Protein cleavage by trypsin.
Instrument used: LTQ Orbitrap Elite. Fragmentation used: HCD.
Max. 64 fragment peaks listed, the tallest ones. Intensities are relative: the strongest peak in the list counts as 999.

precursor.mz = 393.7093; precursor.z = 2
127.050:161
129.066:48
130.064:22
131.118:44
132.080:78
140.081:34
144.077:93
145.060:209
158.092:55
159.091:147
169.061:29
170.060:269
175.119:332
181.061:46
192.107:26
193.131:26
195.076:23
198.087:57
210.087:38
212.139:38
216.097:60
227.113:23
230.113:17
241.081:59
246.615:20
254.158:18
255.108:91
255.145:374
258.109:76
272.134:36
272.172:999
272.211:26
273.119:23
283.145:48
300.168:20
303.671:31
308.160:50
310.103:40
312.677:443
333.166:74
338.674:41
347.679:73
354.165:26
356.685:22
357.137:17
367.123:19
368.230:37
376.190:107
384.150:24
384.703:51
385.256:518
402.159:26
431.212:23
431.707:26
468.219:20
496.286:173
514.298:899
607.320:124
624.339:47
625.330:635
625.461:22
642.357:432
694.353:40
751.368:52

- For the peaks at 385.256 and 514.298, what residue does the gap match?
  With a residue mass of 129.043, glutamate (E) matches the gap of 129.042.

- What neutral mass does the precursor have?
  The value is 785.404 Da, the product of (m/z − 1.00728) and 2.

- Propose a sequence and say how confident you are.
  {"GSQELPR": "95%"}

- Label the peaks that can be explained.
  272.172  y2
514.298  y4
625.330  y5-NH3
385.256  y3
312.677  y5-H2O^2
642.357  y5
255.145  y2-NH3
175.119  y1
145.060  b2
496.286  y4-H2O
127.050  b2-H2O
255.108  b3-H2O
258.109  QE internal
216.097  SQ internal
198.087  SQ-H2O internal
158.092  y1-NH3
384.703  precursor-H2O^2
368.230  y3-NH3
402.159  b4
384.150  b4-H2O
273.119  b3
356.685  y6-NH3^2
254.158  y2-H2O
230.113  QE-CO internal

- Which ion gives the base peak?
  You are looking at y2 at m/z 272.172, which corresponds to the last 2 residues (PR), charge 1+.